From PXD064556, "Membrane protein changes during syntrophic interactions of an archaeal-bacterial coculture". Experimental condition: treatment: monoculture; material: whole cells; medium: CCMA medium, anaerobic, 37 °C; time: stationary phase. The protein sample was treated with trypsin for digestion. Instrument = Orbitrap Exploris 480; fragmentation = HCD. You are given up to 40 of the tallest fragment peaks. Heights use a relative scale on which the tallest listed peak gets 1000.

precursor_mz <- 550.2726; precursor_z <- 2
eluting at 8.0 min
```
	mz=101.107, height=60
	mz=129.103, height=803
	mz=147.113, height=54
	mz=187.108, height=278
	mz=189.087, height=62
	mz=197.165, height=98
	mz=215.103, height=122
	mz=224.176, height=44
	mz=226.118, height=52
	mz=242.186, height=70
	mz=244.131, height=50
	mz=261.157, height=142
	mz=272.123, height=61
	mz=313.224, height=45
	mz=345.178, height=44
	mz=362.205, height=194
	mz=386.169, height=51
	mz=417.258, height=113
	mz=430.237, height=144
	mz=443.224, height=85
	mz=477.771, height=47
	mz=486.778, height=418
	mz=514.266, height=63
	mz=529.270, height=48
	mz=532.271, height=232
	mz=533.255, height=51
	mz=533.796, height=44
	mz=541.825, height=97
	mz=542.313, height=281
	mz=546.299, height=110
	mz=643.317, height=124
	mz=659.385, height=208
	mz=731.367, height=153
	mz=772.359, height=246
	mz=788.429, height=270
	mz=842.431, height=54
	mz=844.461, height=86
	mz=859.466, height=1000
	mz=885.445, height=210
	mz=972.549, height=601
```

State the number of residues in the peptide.
Residues: 10.

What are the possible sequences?
DVIENTSGHK
Confidence in the match: confident, 99%

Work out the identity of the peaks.
101.107 is immonium K, 129.103 is y1-H2O, 147.113 is y1, 187.108 is a2, 215.103 is b2, 443.224 is y8++, 529.270 is y5, 643.317 is y6, 772.359 is y7, 885.445 is y8
Apparently also in the isolation window: KLAELENRK, charge 2, m/z 550.83; its peaks: 242.186 is b2, 313.224 is b3, 417.258 is y3, 546.299 is y4, 659.385 is y5, 788.429 is y6, 859.466 is y7, 972.549 is y8